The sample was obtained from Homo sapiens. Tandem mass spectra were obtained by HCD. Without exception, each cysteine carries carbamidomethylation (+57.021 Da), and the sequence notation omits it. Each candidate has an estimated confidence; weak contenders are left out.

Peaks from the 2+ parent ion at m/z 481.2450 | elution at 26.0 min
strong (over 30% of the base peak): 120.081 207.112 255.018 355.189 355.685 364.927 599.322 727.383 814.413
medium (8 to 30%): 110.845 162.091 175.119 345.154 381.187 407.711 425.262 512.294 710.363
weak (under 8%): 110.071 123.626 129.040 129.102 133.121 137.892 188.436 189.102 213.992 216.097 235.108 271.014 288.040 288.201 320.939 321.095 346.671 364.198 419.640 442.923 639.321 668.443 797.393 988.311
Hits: {"FSQSSHLR": "secure"}
Mods: none
Elemental formula: C41H64N14O13
Calculated monoisotopic mass: 960.4777 Da
Precursor mass error: -2.4 ppm
Matched intensity: 69%
Cleavages seen: 7 of 7
Peak labels: 175.119 y1; 288.201 y2; 425.262 y3; 512.294 y4; 599.322 y5; 727.383 y6; 364.198 y6(2+); 814.413 y7; 407.711 y7(2+); 235.108 b2; 710.363 y6-NH3; 355.189 y6-H2O(2+); 355.685 y6-NH3(2+); 797.393 y7-NH3; 345.154 b3-H2O; 207.112 a2; 216.097 internal-SQ; 110.071 immonium H; 120.081 immonium F